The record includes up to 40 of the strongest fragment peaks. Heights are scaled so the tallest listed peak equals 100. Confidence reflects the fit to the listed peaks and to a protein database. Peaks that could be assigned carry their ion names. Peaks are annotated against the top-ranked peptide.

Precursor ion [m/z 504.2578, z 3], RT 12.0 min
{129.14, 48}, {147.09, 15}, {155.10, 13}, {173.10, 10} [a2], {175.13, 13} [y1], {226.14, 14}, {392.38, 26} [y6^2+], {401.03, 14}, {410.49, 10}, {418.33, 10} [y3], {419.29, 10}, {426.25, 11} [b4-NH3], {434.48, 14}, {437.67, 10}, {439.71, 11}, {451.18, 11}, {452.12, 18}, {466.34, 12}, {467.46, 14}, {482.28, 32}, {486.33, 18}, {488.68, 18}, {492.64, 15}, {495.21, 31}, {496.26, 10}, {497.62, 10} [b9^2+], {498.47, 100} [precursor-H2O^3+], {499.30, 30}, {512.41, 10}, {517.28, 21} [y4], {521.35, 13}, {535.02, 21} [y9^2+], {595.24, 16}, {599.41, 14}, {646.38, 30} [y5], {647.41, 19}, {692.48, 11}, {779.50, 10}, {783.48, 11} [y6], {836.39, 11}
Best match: EANKATLHEVNER
Conf.: near certain, 99%
Elemental formula: C62H103N21O23
Theoretical neutral mass: 1509.7536 Da
Precursor mass error: -1.3 ppm
From protein: ACB domain-containing protein (A0A913XWQ9)

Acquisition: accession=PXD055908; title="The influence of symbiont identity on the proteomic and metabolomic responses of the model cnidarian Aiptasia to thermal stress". The sample originates from Exaiptasia diaphana. Experimental condition: material: host tissue fraction (symbionts removed). Protease for the digest: trypsin. Run on Orbitrap Fusion Lumos, fragmented with HCD. MS2 resolution: low (0.5 m/z tolerance).